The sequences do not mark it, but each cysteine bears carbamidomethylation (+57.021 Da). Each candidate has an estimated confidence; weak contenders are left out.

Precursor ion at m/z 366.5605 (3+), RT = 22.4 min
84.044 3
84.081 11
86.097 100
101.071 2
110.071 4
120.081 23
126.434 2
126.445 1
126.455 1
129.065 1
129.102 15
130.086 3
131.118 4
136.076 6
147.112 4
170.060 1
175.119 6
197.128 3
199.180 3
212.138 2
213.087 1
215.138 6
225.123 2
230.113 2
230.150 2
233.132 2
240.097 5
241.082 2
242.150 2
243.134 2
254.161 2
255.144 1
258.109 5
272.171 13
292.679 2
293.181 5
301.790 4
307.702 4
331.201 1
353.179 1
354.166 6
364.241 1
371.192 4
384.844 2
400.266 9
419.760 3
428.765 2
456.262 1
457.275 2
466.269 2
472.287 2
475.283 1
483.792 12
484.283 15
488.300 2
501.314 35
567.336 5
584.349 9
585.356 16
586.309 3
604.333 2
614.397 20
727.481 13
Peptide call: IQELLTKPR, 0.98
Molecular formula: C49H88N14O14
Intensity explained: 66%
Bond coverage: 7 of 8
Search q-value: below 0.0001
Protein's organism: Sordaria macrospora
Neutral mass: 1096.660 Da
Order not shown by the fragments: I1-Q2
Peak annotations:
84.044,Imm-E-H2O
84.081,Imm-K-NH3
86.097,Imm-L/I
101.071,Imm-Q
175.119,y_1
197.128,internal LT-H2O
212.138,internal TK-H2O
215.138,internal LT
225.123,b_2-NH3
230.113,internal QE-CO
230.150,internal TK
240.097,internal QE-H2O
242.150,b_2
243.134,internal EL
254.161,y_2-H2O
255.144,y_2-NH3
258.109,internal QE
272.171,y_2
307.702,y_5^2
353.179,b_3-H2O
354.166,b_3-NH3
364.241,y_6^2
371.192,b_3
400.266,y_3
419.760,y_7-H2O^2
428.765,y_7^2
466.269,b_4-H2O
483.792,y_8-H2O^2
501.314,y_4
614.397,y_5
727.481,y_6

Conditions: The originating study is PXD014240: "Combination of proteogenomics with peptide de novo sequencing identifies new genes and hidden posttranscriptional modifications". Sample from Sordaria macrospora. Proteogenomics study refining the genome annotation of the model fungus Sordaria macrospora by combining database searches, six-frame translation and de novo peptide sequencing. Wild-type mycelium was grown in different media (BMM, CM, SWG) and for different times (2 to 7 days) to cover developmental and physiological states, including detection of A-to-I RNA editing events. Sample conditions: strain: R19027 (wild type); genotype: wild type; genome: PRJNA391581; material: mycelium; time: 7 days; medium: BMM liquid medium; method: trypsin digestion, pH 8. Protein digestion was performed with trypsin.